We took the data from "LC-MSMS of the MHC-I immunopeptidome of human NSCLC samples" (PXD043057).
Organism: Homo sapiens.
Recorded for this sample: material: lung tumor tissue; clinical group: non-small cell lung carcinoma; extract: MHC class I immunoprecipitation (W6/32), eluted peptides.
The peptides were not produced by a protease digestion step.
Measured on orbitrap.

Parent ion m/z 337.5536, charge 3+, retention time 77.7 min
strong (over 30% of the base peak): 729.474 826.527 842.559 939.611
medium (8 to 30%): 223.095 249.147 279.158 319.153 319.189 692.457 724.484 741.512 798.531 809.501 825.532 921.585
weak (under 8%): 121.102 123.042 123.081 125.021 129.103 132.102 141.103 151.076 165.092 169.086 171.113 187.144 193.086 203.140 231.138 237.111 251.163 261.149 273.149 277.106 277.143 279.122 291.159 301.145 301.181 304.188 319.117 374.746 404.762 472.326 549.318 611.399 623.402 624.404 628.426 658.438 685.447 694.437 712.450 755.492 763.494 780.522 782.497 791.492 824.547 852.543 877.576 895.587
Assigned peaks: 132.102 = y1 +L | 203.140 = y2 +A | 472.326 = y4 +RL | 628.426 = y5 +R | 741.512 = y6 +L | 842.559 = y7 +T | 939.611 = y8 +P | 404.762 = b7^2+ | 611.399 = y5-NH3 | 724.484 = y6-NH3 | 824.547 = y7-H2O | 825.532 = y7-NH3 | 791.492 = b7-NH3 | 141.103 = a2
Rank 1: APTLRRLAL (0.99)
Molecular formula: C45H83N15O11 | Calculated mass: 1009.6396 Da | Matched intensity: 41% | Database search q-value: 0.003 | Protein match: Uncharacterized protein C19orf47 (C19orf47, Q8N9M1) | Residues: 326-334 | Protein's organism: Homo sapiens | Residues whose order the peaks leave open: R6-L7